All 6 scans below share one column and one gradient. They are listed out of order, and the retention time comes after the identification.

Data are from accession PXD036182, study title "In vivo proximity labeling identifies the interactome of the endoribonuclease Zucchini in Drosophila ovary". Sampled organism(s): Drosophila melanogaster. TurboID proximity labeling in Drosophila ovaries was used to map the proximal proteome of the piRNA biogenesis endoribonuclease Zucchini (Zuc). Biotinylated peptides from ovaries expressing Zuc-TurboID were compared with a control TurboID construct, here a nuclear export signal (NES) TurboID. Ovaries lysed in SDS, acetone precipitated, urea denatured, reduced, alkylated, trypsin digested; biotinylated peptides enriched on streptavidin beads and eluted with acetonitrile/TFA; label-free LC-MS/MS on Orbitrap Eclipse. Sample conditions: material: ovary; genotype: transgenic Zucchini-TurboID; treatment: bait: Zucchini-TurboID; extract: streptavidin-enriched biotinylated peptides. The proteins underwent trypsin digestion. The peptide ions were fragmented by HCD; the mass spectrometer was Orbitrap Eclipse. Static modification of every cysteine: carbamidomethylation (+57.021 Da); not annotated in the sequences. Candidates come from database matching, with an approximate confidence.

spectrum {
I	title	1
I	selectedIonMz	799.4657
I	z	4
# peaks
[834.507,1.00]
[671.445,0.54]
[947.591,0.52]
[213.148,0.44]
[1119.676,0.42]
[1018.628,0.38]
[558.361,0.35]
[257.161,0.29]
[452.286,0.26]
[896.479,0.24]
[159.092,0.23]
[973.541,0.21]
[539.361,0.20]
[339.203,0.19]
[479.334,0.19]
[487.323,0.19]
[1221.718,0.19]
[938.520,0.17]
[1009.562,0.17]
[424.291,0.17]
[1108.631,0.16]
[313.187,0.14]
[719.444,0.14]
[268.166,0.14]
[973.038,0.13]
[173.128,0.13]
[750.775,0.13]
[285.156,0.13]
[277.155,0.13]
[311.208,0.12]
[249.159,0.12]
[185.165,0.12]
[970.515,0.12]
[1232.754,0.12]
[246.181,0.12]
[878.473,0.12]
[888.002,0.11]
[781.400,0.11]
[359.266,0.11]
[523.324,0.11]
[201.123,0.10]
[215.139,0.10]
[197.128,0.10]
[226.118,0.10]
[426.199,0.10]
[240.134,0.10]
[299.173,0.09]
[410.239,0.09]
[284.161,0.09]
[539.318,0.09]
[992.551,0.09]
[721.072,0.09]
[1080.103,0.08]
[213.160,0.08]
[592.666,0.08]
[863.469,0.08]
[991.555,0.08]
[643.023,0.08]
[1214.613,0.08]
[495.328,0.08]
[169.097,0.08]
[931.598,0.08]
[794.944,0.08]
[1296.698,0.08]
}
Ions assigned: {"internal PA": 169.10, "internal SL-CO": 173.13, "internal IV-CO": 185.17, "internal TI-H2O": 197.13, "internal SL": 201.12, "internal IV": 213.16, "internal TI": 215.14, "internal GPA": 226.12, "y2": 246.18, "internal LY-CO": 249.16, "b3": 268.17, "internal LY": 277.16, "a4": 311.21, "internal IAQ": 313.19, "b4": 339.20, "y3": 359.27, "a5": 424.29, "internal PAEQ": 426.20, "b5": 452.29, "y4": 487.32, "a6": 495.33, "b6": 523.32, "y5": 558.36, "y6": 671.45, "y7": 834.51, "b10-H2O": 878.47, "b18++": 888.00, "b10": 896.48, "b19++": 938.52, "y8": 947.59, "b20-H2O++": 973.04, "b20-NH3++": 973.54, "b11-H2O": 991.56, "b11-H2O isotope": 992.55, "b11": 1009.56, "y9": 1018.63, "b22-H2O++": 1080.10, "b12": 1108.63, "y10": 1119.68, "b13": 1221.72, "y11": 1232.75}
Peptide call: LGPALATGNTIVLKPAEQTSLTALYIAQLVK - 99%
Retention time: 77.9 min

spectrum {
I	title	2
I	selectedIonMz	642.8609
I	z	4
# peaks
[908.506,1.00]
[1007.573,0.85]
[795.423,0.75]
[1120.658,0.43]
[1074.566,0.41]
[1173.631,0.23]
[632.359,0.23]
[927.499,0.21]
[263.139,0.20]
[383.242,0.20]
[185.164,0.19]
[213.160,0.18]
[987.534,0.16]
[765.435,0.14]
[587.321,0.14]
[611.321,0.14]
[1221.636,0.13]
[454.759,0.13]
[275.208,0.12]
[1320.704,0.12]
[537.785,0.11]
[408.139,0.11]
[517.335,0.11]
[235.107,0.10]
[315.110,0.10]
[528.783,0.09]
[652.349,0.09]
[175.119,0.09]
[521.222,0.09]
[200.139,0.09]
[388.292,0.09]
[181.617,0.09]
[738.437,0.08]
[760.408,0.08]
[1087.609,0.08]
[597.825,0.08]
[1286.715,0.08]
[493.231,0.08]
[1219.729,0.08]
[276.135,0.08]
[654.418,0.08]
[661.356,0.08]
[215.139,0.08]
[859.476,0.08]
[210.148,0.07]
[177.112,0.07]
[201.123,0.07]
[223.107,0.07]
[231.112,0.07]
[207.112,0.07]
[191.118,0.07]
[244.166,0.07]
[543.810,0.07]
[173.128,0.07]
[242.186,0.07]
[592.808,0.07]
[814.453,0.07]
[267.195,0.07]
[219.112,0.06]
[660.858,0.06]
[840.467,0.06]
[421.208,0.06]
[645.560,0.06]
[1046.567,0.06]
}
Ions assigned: {"internal VL-CO": 185.16, "internal AF-CO": 191.12, "internal FS-CO": 207.11, "internal VL": 213.16, "internal AF": 219.11, "internal FS": 235.11, "internal IK": 242.19, "y2": 275.21, "b3": 276.14, "y3": 388.29, "internal YDE": 408.14, "y7++": 454.76, "y4": 517.34, "internal LYDE": 521.22, "b11-H2O++": 528.78, "b11++": 537.79, "b13-H2O++": 592.81, "y5": 632.36, "y6": 795.42, "b8": 859.48, "y7": 908.51, "y8": 1007.57, "a11": 1046.57, "b11": 1074.57, "y9": 1120.66, "y10": 1219.73}
Peptide call: GAFSNILRGTGGAFVLVLYDEIKK - 99%
Retention time: 79.9 min

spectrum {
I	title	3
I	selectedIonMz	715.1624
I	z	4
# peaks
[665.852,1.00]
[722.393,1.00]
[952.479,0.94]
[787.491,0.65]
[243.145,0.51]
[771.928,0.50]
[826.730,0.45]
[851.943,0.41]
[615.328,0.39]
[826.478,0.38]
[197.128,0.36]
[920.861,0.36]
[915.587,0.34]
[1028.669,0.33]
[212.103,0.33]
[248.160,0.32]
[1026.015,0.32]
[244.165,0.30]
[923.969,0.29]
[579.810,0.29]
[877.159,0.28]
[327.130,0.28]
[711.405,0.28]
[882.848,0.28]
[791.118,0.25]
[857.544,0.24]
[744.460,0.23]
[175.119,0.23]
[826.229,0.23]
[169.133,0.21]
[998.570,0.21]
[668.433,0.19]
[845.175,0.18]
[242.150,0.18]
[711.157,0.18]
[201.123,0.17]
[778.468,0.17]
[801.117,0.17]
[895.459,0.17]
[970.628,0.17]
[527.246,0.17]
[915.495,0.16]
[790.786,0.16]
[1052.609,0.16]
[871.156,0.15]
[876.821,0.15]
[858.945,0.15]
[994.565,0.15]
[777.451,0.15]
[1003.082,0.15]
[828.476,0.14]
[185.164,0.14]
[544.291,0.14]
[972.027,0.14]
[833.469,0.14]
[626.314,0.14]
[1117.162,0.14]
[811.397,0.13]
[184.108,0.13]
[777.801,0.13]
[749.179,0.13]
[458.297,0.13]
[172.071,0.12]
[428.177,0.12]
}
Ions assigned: {"a2": 184.11, "b2": 212.10, "y2": 248.16, "b3": 327.13, "b4": 428.18, "y8++": 458.30, "b5": 527.25, "b6": 626.31, "y20+++": 777.80, "y7": 787.49, "b15++": 858.95, "y23+++": 882.85, "y8": 915.59, "y24+++": 920.86, "b17++": 972.03, "y17-NH3++": 994.57, "y17++": 1003.08, "y9": 1028.67, "y18++": 1052.61}
Peptide call: PNDTVVKVQEYKDSLILKAELLITK - 99%
Retention time: 59.7 min

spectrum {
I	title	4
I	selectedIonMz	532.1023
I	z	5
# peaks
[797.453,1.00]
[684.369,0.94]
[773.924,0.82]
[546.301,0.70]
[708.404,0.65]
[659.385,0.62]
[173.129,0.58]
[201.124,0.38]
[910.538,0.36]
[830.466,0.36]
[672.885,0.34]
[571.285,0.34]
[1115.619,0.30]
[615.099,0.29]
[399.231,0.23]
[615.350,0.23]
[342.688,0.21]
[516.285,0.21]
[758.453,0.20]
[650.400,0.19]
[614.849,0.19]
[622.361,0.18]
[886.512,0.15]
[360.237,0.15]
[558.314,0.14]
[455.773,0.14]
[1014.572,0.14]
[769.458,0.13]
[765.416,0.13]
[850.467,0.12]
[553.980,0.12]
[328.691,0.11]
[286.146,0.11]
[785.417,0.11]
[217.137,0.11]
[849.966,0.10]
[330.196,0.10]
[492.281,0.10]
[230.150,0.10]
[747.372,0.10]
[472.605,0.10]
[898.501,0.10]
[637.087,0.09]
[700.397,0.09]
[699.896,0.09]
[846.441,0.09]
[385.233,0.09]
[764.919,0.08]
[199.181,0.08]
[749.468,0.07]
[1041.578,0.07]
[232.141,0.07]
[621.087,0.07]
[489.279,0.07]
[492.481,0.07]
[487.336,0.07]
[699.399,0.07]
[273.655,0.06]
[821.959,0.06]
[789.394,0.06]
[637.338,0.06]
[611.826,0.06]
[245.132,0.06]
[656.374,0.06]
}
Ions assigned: {"a2": 173.13, "b2": 201.12, "internal IM-CO": 217.14, "internal TK": 230.15, "y2": 232.14, "internal IM": 245.13, "y5++": 273.66, "y6++": 330.20, "y3": 360.24, "y13+++": 472.61, "y4": 489.28, "y14+++": 516.29, "y5": 546.30, "y15+++": 553.98, "y10++": 558.31, "internal PSRTE": 571.29, "y11++": 622.36, "y6": 659.39, "y12++": 672.89, "internal PSRTEI": 684.37, "y13-H2O++": 699.40, "y13-NH3++": 699.90, "y13-NH3++ isotope": 700.40, "y13++": 708.40, "y7": 758.45, "y14-H2O++": 764.92, "y14-NH3++": 765.42, "y14++": 773.92, "b15++": 821.96, "y15++": 830.47, "y8": 886.51, "y9": 1014.57, "y10": 1115.62}
Peptide call: VTPSRTEIIIMATKTQQVLGEKGR - 99%
Retention time: 36.4 min

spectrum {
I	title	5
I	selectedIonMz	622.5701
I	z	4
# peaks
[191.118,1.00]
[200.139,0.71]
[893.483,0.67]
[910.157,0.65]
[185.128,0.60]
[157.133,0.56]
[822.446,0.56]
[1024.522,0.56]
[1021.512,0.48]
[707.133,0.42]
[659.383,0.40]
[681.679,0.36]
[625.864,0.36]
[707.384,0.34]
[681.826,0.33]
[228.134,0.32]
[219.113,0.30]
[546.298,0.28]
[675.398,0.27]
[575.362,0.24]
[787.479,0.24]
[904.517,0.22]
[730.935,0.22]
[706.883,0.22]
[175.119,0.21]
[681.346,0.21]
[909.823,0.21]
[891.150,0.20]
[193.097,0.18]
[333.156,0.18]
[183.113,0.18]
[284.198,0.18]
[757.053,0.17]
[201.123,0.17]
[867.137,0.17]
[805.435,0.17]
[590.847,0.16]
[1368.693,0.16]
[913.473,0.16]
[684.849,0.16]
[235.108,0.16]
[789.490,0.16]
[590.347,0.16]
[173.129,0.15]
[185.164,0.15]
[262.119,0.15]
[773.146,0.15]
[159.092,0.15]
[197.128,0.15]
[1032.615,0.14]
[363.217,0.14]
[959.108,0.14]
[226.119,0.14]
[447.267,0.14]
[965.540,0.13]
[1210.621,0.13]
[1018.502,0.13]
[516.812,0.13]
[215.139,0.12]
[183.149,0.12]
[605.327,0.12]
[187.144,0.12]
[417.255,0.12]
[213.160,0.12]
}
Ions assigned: {"a2": 191.12, "b2": 219.11, "b3": 333.16, "y3": 417.26, "y4": 546.30, "y5": 659.38, "y18+++": 681.35, "y18+++ isotope": 681.68, "y12++": 684.85, "y20+++": 757.05, "y14++": 805.44, "y6": 822.45, "y7": 893.48, "y16++": 913.47, "y18++": 1021.51, "y8": 1024.52, "y10": 1210.62, "y12": 1368.69}
Peptide call: AFNISESEKISASVMAYIERNK - 99%
Retention time: 57.6 min

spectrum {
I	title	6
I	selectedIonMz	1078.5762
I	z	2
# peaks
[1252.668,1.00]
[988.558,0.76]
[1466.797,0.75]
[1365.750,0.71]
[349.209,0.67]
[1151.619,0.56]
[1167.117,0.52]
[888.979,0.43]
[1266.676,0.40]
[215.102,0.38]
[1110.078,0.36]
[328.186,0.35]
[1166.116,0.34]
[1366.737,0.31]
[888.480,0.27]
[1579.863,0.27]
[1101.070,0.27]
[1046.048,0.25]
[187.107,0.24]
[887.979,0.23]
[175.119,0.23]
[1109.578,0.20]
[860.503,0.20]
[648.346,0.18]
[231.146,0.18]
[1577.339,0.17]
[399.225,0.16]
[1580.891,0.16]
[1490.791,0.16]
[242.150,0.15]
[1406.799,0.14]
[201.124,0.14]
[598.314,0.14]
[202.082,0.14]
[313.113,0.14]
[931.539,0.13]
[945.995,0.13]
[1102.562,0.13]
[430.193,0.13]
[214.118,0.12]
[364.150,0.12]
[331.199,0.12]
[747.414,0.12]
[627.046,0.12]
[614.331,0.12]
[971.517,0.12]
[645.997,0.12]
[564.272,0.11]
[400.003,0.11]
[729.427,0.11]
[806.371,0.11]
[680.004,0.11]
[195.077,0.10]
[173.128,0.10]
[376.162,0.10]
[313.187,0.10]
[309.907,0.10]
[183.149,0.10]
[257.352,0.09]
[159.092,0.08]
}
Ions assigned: {"y1": 175.12, "b2": 214.12, "internal GAL": 242.15, "internal SEF": 364.15, "b4": 430.19, "y5": 648.35, "y6": 747.41, "y7": 860.50, "y8": 931.54, "y9": 988.56, "y10": 1151.62, "y11": 1252.67, "y12": 1365.75, "y13": 1466.80, "b14-H2O": 1490.79}
Peptide call: VNSEFLTLTYGALVTQMLR - 99%
Retention time: 86.0 min